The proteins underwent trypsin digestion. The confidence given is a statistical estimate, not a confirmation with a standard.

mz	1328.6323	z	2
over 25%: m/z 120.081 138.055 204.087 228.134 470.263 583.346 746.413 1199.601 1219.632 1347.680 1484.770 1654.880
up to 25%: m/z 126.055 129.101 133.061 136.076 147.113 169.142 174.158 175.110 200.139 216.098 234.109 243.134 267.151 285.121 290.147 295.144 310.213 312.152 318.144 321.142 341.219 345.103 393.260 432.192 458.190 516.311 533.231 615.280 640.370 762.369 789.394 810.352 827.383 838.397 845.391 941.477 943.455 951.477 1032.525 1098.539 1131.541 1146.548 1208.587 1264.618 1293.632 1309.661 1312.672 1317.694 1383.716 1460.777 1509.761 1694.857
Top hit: NIIELYFDNGNVVSTNTFFFSTN 0.90
Formula: C122H174N28O39; Mass error: +0.3 ppm; Explained intensity: 27%; Backbone bonds with an ion: 9 of 22; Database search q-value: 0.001; Precursor neutral mass: 2655.250 Da; Cleavage: one end was not made by the enzyme
Ion assignments: 120.081 (immonium F) | 133.061 (y1) | 136.076 (immonium Y) | 200.139 (a2) | 216.098 (y2-H2O) | 228.134 (b2) | 234.109 (y2) | 321.142 (y3) | 341.219 (b3) | 470.263 (b4) | 583.346 (b5) | 615.280 (y5) | 746.413 (b6) | 845.391 (y7-H2O)